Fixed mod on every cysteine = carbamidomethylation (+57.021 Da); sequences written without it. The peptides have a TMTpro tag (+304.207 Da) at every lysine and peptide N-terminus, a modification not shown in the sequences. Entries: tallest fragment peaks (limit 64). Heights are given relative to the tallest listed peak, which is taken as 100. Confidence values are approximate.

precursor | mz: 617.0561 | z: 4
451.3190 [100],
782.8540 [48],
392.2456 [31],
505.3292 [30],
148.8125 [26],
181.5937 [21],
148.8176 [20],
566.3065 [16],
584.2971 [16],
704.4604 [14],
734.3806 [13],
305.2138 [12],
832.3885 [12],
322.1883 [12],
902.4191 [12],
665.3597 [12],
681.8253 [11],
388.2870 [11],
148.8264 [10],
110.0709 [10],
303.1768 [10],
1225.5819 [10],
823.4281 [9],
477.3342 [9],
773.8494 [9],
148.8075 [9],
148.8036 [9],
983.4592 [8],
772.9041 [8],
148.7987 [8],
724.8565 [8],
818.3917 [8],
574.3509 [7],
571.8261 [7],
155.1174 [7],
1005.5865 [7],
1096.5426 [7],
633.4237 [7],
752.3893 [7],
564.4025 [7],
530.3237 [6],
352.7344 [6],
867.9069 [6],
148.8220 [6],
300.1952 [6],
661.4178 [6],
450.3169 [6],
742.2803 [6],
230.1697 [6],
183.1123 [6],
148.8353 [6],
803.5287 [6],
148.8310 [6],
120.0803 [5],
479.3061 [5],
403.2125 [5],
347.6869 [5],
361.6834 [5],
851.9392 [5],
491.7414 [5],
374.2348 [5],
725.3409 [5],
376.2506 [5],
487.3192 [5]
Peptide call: SICSACLEHSDVAS(ph)LK
Match confidence: confident, 99%
Alternatives: nothing close
Elemental formula: C88[13C]14H172N23[15N]4O36PS2
Calculated monoisotopic mass: 2464.1988 Da
Error: -1.4 ppm
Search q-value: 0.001
Protein match: Catenin alpha-3 (Ctnna3, Q65CL1)
Residues: 220-235
Order not shown by the fragments: none
Marked peaks: 451.3190 y1; 564.4025 y2; 392.2456 b1; 505.3292 b2; 665.3597 b3; 752.3893 b4; 823.4281 b5; 983.4592 b6; 1096.5426 b7; 1225.5819 b8; 681.8253 b9(2+); 725.3409 b10(2+); 782.8540 b11(2+); 832.3885 b12(2+); 867.9069 b13(2+); 633.4237 y3-98; 704.4604 y4-98; 352.7344 y4-98(2+); 803.5287 y5-98; 1005.5865 y7-98; 571.8261 y8-98(2+); 772.9041 y11-98(2+); 851.9392 y13-98(2+); 487.3192 b2-18; 734.3806 b4-18; 773.8494 b11-18(2+); 902.4191 b14-98(2+); 477.3342 a2; 110.0709 imm(H); 305.2138 intact tag

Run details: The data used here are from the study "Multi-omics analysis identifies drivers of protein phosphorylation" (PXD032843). Organism(s): Mus musculus. Urea lysis, reduction/alkylation, Lys-C/trypsin digestion, TMT16plex (heart, kidney) or TMT11plex (liver) labelling with pooled reference channel, Fe-NTA phosphopeptide enrichment; nanoLC on Orbitrap Eclipse/Lumos, SPS-MS3, FAIMS. Experimental condition: strain: Collaborative Cross strains (mixed in multiplex); material: heart; treatment: fasted 6 hours; extract: Fe-NTA phosphopeptide enrichment; multiplexed samples: male and female mice of 58 Collaborative Cross strains plus pooled reference. The proteins had been digested by trypsin. The spectra were recorded with HCD fragmentation.